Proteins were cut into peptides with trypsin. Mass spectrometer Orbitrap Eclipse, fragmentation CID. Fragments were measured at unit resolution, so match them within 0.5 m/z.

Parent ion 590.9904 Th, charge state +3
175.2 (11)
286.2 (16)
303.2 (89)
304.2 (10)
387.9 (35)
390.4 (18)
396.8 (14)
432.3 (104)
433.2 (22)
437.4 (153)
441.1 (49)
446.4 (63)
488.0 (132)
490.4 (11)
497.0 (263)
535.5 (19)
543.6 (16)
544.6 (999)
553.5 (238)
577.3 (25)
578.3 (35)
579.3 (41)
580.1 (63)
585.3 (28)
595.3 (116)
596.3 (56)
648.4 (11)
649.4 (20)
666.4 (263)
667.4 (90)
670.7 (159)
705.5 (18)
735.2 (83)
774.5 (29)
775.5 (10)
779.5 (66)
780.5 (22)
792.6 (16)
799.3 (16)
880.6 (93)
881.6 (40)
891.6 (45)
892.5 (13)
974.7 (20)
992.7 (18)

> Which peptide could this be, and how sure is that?
(tmtpro)-LSAESVTLAYEQR (prob. 99%)

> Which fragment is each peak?
175.2 is y(1); 303.2 is y(2); 432.3 is y(3); 595.3 is y(4); 666.4 is y(5); 779.5 is y(6); 880.6 is y(7); 441.1 is y(7)^2; 705.5 is b(4); 792.6 is b(5); 891.6 is b(6); 446.4 is b(6)^2; 992.7 is b(7); 497.0 is b(7)^2; 553.5 is b(8)^2; 670.7 is b(10)^2; 735.2 is b(11)^2; 577.3 is y(4)-H2O; 578.3 is y(4)-NH3; 649.4 is y(5)-NH3; 774.5 is b(5)-H2O; 437.4 is b(6)-H2O^2; 974.7 is b(7)-H2O; 488.0 is b(7)-H2O^2; 544.6 is b(8)-H2O^2; 580.1 is b(9)-H2O^2; 585.3 is precursor-H2O^3; 433.2 is y(3)+i; 596.3 is y(4)+i; 667.4 is y(5)+i; 775.5 is b(5)-H2O+i; 780.5 is y(6)+i; 881.6 is y(7)+i; 892.5 is b(6)+i

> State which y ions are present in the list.
y1, y2, y3, y4, y5, y6 and y7.

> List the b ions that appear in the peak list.
b4, b5, b6, b7, b8, b10 and b11.